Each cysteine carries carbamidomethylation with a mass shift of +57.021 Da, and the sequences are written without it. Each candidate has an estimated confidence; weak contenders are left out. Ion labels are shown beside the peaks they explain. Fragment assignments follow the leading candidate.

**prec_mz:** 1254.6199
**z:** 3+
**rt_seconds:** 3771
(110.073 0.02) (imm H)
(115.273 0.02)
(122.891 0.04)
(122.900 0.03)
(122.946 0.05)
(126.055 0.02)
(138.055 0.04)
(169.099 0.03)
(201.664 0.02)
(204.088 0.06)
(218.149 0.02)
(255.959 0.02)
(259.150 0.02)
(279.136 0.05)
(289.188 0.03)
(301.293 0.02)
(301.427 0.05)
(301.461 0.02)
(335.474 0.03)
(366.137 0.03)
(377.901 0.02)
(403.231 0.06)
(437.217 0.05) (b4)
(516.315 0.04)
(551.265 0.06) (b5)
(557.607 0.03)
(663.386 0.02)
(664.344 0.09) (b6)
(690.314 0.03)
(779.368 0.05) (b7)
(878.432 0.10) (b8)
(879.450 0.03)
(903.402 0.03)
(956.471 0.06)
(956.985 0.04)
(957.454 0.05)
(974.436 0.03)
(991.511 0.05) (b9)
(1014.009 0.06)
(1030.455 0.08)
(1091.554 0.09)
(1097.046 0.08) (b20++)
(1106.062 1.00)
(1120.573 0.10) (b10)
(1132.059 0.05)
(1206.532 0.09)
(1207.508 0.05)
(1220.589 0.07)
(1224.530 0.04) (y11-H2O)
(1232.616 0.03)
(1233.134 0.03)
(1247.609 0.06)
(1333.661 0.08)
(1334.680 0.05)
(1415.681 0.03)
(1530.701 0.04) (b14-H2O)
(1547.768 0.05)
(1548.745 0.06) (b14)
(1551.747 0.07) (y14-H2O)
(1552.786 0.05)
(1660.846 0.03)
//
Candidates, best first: {"LGEHNIDVLEGNEQFINAAKIITHPNFNGNTLDN": "fairly confident"}
Mods: none | Formula: C164H253N47O55 | Calculated mass: 3760.8445 Da | Matched intensity: 22% | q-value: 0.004 | Protein: Trypsin (P00761) | Protein positions: 58-91

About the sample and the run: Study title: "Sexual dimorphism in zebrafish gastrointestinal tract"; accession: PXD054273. The sample analysed here came from Danio rerio. Sample details: material: gastrointestinal tract. The digesting enzyme was trypsin. Instrument: Q Exactive HF; fragmentation: HCD.